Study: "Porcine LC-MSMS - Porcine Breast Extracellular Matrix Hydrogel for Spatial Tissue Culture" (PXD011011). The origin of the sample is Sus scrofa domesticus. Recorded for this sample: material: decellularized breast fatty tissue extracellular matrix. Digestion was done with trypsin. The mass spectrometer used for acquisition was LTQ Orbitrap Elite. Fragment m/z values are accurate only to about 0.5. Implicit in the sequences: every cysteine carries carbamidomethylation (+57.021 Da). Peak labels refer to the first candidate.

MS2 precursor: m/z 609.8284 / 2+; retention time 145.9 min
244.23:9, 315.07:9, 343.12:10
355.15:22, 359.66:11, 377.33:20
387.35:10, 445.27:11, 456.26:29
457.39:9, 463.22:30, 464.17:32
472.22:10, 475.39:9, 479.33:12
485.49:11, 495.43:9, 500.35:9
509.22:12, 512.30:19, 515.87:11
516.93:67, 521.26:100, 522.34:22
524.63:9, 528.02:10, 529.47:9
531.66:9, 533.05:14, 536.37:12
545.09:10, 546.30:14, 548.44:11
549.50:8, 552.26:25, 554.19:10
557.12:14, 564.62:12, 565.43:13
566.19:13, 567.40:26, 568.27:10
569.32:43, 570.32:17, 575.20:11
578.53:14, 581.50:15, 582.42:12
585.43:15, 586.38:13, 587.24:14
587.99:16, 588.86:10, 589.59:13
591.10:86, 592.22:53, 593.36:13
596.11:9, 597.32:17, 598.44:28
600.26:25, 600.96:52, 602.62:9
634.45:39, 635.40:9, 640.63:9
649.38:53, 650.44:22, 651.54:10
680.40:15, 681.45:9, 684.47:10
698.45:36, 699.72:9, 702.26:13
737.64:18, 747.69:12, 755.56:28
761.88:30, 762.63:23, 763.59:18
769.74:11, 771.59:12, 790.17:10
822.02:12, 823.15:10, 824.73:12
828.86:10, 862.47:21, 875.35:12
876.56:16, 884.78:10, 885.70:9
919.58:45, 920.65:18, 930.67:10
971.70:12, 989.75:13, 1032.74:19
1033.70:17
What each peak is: [(377.33, "y3 +AMR"), (464.17, "y4 +S"), (521.26, "y5 +G"), (634.45, "y6 +L"), (747.69, "y7 +L"), (862.47, "y8 +D"), (919.58, "y9 +G"), (1032.74, "y10 +L"), (516.93, "y10++"), (472.22, "b5"), (585.43, "b6 +L"), (698.45, "b7 +L"), (755.56, "b8 +G"), (567.40, "b6-H2O"), (600.96, "prec-H2O++"), (522.34, "y5 13C"), (568.27, "b6-H2O 13C"), (635.40, "y6 13C"), (920.65, "y9 13C")]
Proposed peptides: {"SVLGDLLGSAMR": "99%"}
Monoisotopic mass: 1217.6438 Da | Mass error: -1.3 ppm | Share of listed intensity explained: 31% | Bond coverage: 8 of 11 | Measured neutral mass: 1217.642 Da